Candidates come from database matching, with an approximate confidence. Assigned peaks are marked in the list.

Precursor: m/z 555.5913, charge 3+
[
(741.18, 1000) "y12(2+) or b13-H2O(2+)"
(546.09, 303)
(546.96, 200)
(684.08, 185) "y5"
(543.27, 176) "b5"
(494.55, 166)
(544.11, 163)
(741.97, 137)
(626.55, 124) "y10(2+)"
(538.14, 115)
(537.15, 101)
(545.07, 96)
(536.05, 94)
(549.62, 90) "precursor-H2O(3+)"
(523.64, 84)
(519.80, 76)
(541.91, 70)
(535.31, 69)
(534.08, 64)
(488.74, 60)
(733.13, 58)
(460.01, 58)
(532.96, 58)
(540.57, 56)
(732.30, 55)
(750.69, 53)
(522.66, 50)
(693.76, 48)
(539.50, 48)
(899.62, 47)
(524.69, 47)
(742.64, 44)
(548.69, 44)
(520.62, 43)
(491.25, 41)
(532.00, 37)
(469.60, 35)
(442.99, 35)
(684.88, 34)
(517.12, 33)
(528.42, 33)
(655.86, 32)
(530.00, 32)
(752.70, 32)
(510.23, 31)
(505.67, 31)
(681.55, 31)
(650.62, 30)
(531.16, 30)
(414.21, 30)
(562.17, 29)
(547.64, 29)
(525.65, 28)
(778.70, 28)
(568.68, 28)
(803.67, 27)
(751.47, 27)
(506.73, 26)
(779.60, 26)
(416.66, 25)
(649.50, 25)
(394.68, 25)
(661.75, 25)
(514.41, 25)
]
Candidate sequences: {"AINDEGM[+15.9949]PHHQRPF": "98%"}
Molecular formula: C71H105N23O22S
Calculated mass: 1663.7525 Da
Precursor mass error: -0.3 ppm
Matched intensity: 32%
Bond coverage: 3 of 13
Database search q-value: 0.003
Source protein: DnaJ-like protein (SELMODRAFT_149573, D8RCY9)
Taxon: Selaginella moellendorffii
Precursor neutral mass: 1663.752 Da
Cleavage: one end was not made by the enzyme

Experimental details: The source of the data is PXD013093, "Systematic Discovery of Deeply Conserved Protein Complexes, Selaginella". The sample was obtained from Selaginella moellendorffii. Recorded for this sample: run type: fraction series; material: green tissue; extract: native protein extract, size exclusion chromatography; fraction: SEC fraction 05. Digestion protease: trypsin. Measured on Orbitrap Fusion Lumos. Expect fragment mass errors of up to 0.5 m/z.